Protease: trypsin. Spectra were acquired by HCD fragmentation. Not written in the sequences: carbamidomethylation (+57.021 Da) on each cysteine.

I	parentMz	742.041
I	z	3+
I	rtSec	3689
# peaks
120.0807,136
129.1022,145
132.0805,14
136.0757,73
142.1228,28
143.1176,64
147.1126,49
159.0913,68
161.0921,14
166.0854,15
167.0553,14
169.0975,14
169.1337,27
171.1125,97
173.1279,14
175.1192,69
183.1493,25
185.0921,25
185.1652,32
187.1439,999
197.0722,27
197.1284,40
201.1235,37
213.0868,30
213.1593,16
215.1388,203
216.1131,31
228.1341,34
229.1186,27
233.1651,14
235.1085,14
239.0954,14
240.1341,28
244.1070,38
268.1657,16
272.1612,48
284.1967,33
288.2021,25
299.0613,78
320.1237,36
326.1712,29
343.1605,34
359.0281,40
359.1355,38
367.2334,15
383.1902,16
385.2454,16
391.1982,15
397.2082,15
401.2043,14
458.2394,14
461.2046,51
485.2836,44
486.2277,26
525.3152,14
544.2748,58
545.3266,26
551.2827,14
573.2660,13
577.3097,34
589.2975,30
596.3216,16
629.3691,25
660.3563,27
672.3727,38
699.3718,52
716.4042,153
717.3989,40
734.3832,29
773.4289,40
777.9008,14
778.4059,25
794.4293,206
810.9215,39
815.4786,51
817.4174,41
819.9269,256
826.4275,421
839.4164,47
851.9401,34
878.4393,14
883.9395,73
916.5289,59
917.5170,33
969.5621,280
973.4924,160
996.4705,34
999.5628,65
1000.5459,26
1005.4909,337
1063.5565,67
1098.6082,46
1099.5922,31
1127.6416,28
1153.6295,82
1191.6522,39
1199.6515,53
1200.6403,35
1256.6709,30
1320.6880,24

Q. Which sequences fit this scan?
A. {"TIGWDPSFEKM(ox)TVSNNILR": "secure, 99%"}

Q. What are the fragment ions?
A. 187.1439: a2, 826.4275: y14++, 1005.4909: y17++, 794.4293: y14-CH4SO++, 215.1388: b2, 973.4924: y17-CH4SO++, 716.4042: y6, 120.0807: imm. F, 171.1125: internal IG, 883.9395: y15++, 175.1192: y1, 159.0913: imm. W, 1063.5565: y9, 999.5628: y9-CH4SO, 143.1176: internal IG-CO, 916.5289: y8, 699.3718: y6-NH3, 461.2046: internal PSFE, 815.4786: y7, 272.1612: b3, 817.4174: y14-H2O++, 197.1284: b2-H2O, 1191.6522: y10, 244.1070: internal GW, 359.1355: internal GWD, 201.1235: internal TV, 851.9401: y15-CH4SO++, 228.1341: internal NI, 216.1131: internal GW-CO, 213.0868: internal DP, 589.2975: internal PSFEK, 734.3832: y12++, 778.4059: y13++ iso1, 629.3691: y5, 185.0921: internal PS, 288.2021: y2, 1320.6880: y11, 173.1279: internal TV-CO, 235.1085: internal SF, 777.9008: y13++, 458.2394: b4, 573.2660: b5

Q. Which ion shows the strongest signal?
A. Ion: a2. m/z: 187.1439. Corresponds to the first 2 residues (TI), charge 1+, minus CO.

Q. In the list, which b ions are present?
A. b2, b3, b4 and b5.

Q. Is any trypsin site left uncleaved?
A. 1, on the C-terminal side of K10.

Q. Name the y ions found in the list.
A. y1, y2, y5, y6, y7, y8, y9, y10, y11, y12, y13, y14, y15 and y17.